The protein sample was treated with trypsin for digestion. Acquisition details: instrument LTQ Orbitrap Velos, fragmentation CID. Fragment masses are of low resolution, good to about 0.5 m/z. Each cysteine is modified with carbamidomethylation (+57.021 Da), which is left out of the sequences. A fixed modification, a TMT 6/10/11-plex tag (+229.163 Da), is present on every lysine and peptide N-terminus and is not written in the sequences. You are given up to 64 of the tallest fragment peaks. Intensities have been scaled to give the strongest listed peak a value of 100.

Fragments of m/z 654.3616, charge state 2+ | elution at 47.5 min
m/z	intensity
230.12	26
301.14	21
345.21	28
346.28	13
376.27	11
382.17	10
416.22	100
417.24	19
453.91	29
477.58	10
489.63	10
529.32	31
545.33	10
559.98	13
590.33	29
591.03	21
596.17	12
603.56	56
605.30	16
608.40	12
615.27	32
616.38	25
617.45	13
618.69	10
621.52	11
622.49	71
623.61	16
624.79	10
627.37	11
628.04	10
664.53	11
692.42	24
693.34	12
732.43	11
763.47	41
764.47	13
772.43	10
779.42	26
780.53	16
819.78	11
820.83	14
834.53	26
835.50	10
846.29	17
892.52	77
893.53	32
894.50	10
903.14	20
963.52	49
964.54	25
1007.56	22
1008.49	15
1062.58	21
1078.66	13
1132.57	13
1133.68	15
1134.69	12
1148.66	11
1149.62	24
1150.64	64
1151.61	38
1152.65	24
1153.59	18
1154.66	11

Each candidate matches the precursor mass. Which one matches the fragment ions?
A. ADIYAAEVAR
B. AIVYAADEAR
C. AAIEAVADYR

Result: A, ADIYAAEVAR. b and y ions with a match: 15 for A, 5 for B and 4 for C.

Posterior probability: 99%
What each peak is: 301.14 = b1, 345.21 = y3, 416.22 = b2, 417.24 = b2 iso1, 529.32 = b3, 545.33 = y5, 616.38 = y6, 617.45 = y6 iso1, 692.42 = b4, 693.34 = b4 iso1, 763.47 = b5, 764.47 = b5 iso1, 779.42 = y7, 780.53 = y7 iso1, 834.53 = b6, 835.50 = b6 iso1, 892.52 = y8, 893.53 = y8 iso1, 963.52 = b7, 964.54 = b7 iso1, 1007.56 = y9, 1008.49 = y9 iso1, 1062.58 = b8, 1133.68 = b9, 1134.69 = b9 iso1